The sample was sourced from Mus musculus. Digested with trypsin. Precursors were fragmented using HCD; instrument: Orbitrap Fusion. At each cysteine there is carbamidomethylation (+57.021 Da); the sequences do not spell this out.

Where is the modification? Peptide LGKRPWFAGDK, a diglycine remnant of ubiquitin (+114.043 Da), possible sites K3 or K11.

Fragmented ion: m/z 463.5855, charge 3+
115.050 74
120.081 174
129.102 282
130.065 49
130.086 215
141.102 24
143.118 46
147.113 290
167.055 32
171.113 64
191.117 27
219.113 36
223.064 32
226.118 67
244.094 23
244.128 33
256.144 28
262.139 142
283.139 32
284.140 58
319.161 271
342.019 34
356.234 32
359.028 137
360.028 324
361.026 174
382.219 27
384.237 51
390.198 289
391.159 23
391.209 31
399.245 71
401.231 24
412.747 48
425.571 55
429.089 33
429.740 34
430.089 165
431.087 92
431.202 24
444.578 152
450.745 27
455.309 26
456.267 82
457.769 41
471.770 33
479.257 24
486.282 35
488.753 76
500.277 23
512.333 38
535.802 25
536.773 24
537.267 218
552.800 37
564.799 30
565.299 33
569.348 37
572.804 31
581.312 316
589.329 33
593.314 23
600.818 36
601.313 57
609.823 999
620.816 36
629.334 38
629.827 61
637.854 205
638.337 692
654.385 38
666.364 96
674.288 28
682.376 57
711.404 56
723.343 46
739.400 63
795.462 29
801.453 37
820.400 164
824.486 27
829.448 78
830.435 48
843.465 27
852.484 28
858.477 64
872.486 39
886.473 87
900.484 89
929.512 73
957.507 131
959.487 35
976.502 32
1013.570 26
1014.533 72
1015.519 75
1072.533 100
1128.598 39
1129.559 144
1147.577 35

K3 accounts for y1 at 147.113, y3 at 319.161 and y4 at 390.198, which K11 cannot do. Modified at K3: LGK[GG]RPWFAGDK.

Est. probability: 0.99
Peak identities:
- immonium F, 120.081
- y1-18, 129.102
- y1-17, 130.086
- a2, 143.118
- y1, 147.113
- b2, 171.113
- int(FA-28), 191.117
- int(FA), 219.113
- int(AGD), 244.094
- y2-18, 244.128
- int(PW-28), 256.144
- y2, 262.139
- int(PW), 284.140
- y3, 319.161
- y4, 390.198
- int(FAGD), 391.159
- int(K[GG]R), 399.245
- int(GK[GG]R), 456.267
- y8^2+, 488.753
- b7^2+, 500.277
- b8^2+, 535.802
- y5, 537.267
- b4, 569.348
- y9-18^2+, 600.818
- y9-17^2+, 601.313
- y9^2+, 609.823
- y10-18^2+, 629.334
- y10^2+, 638.337
- int(PWFAGD), 674.288
- int(K[GG]RPW), 682.376
- y6, 723.343
- y7, 820.400
- a6, 824.486
- b6, 852.484
- y8, 976.502